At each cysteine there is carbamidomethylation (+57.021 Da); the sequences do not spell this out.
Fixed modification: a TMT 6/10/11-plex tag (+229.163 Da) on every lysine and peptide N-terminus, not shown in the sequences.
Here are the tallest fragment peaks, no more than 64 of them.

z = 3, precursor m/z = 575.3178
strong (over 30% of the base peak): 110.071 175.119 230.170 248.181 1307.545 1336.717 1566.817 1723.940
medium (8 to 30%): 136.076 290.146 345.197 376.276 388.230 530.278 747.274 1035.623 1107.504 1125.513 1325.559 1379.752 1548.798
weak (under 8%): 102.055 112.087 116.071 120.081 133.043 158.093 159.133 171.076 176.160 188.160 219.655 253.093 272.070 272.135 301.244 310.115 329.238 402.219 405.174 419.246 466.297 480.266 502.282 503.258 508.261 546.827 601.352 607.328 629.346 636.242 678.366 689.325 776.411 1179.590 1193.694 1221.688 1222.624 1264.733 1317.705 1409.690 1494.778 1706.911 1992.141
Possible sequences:
1) DYVAKGEDVNR (secure)
PTMs: only the fixed ones
Theoretical neutral mass: 1722.9306 Da
Bond coverage: 9 of 10
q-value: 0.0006
Precursor neutral mass: 1722.932 Da
Stretches of unproven order: V9-N10
Identified fragments: {"102.055": "Imm-E", "112.087": "Imm-R-NH3", "136.076": "Imm-Y", "158.093": "y1-NH3", "175.119": "y1", "230.170": "intact tag", "272.135": "y2-NH3", "345.197": "b1", "388.230": "y3", "480.266": "a2", "503.258": "y4", "508.261": "b2", "546.827": "b6^2+", "607.328": "b3", "678.366": "b4", "689.325": "y6", "1035.623": "b5", "1193.694": "a7", "1221.688": "b7", "1336.717": "b8", "1379.752": "y10", "1723.940": "p"}

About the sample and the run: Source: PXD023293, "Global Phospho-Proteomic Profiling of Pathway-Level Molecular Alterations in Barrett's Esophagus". The sample comes from Homo sapiens. Sample details: material: esophageal biopsy; multiplexed: Barrett's esophagus, paired adjacent normal and non-Barrett's control biopsies. Enzyme: trypsin. Data were collected on Q Exactive HF-X. Peaks come from MaxQuant's processed lists, in which most multiply charged fragments are given as 1+.